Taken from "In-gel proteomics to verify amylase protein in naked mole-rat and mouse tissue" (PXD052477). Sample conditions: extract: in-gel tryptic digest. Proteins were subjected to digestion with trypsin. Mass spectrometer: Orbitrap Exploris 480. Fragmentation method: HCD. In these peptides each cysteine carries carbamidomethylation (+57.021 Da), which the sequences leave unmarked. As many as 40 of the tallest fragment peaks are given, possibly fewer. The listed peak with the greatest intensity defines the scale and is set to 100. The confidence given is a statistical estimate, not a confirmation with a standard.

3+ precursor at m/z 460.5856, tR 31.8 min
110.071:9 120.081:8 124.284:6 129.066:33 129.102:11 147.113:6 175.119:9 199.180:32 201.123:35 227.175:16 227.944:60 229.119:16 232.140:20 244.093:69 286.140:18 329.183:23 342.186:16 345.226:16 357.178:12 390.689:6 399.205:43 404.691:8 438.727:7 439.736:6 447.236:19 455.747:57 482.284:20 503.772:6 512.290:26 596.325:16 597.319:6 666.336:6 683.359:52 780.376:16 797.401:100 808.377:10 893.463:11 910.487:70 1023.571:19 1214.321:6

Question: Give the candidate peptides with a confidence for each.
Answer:
1) AGDIILNSNHIGR (very strong, 99%)

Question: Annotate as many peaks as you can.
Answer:
* 175.12 = y_1
* 232.14 = y_2
* 345.23 = y_3
* 482.28 = y_4
* 596.33 = y_5
* 683.36 = y_6
* 342.19 = y_6++
* 797.40 = y_7
* 399.21 = y_7++
* 910.49 = y_8
* 455.75 = y_8++
* 1023.57 = y_9
* 512.29 = y_9++
* 129.07 = b_2
* 244.09 = b_3
* 357.18 = b_4
* 666.34 = y_6-NH3
* 780.38 = y_7-NH3
* 390.69 = y_7-NH3++
* 893.46 = y_8-NH3
* 447.24 = y_8-NH3++
* 503.77 = y_9-NH3++
* 329.18 = a_4
* 199.18 = internal-II-CO
* 201.12 = internal-DI-CO
* 227.18 = internal-II
* 229.12 = internal-DI
* 286.14 = internal-GDI
* 110.07 = imm. H

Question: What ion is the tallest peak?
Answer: m/z 797.401: y_7, the last 7 residues (NSNHIGR), charge 1+.

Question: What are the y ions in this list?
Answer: y1, y2, y3, y4, y5, y6, y7, y8 and y9.